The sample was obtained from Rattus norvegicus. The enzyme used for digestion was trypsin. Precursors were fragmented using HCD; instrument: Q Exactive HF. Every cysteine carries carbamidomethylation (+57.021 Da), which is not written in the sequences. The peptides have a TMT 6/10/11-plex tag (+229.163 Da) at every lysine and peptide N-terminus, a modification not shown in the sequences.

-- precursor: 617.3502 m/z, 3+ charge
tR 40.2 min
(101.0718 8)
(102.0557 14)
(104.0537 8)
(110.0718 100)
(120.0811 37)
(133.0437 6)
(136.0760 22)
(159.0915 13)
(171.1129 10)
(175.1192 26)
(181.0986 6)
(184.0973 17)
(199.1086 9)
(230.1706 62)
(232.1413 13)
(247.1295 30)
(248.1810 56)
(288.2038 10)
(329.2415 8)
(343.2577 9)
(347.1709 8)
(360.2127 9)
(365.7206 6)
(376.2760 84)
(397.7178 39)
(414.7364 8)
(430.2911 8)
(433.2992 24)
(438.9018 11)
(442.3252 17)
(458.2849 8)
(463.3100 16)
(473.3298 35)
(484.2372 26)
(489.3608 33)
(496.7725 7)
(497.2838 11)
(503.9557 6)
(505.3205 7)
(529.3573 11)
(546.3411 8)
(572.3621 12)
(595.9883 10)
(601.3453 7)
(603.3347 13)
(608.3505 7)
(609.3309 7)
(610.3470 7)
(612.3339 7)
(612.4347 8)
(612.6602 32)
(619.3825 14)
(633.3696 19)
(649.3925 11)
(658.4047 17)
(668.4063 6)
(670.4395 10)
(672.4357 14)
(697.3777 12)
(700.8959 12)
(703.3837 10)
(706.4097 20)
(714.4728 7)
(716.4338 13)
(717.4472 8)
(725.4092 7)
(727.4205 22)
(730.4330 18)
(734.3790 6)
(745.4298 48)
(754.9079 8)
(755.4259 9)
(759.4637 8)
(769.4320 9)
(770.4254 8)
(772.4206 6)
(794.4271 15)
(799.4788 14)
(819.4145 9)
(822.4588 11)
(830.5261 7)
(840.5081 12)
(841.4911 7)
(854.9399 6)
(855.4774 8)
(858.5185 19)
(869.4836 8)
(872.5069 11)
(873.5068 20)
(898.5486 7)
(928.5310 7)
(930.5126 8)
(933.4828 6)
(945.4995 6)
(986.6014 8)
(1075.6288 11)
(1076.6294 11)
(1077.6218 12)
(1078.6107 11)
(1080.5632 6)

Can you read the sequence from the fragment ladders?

For the precursor at m/z 617.3502 in charge state 3+, the neutral mass is 1849.029 Da.

y ions: C-terminus first, starting mass water plus a proton (19.018):
y1 376.2760: +357.2582 = K(+229.16)
y2 463.3100: +87.0340 = S
y3 610.3470: +147.0370 = M(+15.99)
y4 697.3777: +87.0307 = S
y5 794.4271: +97.0494 = P
Delta (MH+ - last y): 1055.61 = an open gap

The b series goes from the N-terminus, and its starting value is a proton (1.007):
b2 430.2911: +429.2838 = tentatively L/I + S, or T + V, after taking off the terminal +229.16, order unknown
b3 529.3573: +99.0662 = V
b4 658.4047: +129.0474 = E
b5 745.4298: +87.0251 = S
b6 858.5185: +113.0887 = L/I

The complement of y 794.4271 lies 198.10 from b 858.5185: tentatively P + T, order unknown

From these steps alone: [429.2838 Da]VESL[198.10 Da]PSM[+15.9949]SK. Any L could be I.

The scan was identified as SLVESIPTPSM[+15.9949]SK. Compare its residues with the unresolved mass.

[+229.1629]-SL weighs 429.279, for the gap of 429.2838.
PT weighs 198.100, for the gap of 198.10.
Total: 1849.027 Da calculated, 1849.029 Da from the precursor.

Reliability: firm, 99%
Explained peaks:
- 376.28: y1
- 463.31: y2
- 610.35: y3
- 697.38: y4
- 794.43: y5
- 397.72: y5^2
- 496.77: y7^2
- 430.29: b2
- 529.36: b3
- 658.40: b4
- 745.43: b5
- 858.52: b6
- 730.43: y5-CH4SO
- 365.72: y5-CH4SO^2
- 928.53: y7-CH4SO
- 727.42: b5-H2O
- 840.51: b6-H2O
- 830.53: a6
- 102.06: imm E
- 104.05: imm M
- 230.17: intact tag